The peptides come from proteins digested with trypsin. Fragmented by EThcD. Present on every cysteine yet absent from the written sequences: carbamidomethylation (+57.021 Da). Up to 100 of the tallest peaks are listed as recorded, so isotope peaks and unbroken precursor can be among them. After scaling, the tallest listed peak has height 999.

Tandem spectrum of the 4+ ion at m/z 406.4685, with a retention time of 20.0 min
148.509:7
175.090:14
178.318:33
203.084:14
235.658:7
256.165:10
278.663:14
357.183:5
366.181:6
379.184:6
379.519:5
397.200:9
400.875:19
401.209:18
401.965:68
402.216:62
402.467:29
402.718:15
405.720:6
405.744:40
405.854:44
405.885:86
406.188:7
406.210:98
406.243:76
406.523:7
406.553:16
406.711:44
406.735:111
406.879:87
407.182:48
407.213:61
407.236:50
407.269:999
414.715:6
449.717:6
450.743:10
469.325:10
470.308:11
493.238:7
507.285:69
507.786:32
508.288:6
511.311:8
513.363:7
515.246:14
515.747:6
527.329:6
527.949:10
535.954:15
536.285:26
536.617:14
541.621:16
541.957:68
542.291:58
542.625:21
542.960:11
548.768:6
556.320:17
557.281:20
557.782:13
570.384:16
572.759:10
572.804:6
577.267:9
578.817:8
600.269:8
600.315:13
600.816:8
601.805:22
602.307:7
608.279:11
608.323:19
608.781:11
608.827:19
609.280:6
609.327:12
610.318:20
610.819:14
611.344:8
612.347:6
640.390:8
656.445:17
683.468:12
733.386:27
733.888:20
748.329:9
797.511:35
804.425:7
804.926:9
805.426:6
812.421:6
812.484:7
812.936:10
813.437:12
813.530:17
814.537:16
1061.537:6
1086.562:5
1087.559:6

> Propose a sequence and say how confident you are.
1. RNAHGFQSPTGPVVR: very strong, 99%

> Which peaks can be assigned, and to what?
470.308	y4
235.658	y4^2
527.329	y5
572.804	y11^2
511.311	z5
449.717	b8^2
548.768	b10^2
366.181	b10^3
414.715	c7^2
557.281	c10^2
733.386	c14^2
397.200	b7-H2O^2
401.965	precursor-H2O^4
402.216	precursor-NH3^4
541.621	precursor^3
402.467	precursor-NH3^4 iso1
402.718	precursor-NH3^4 iso2
557.782	c10^2 iso1
733.888	c14^2 iso1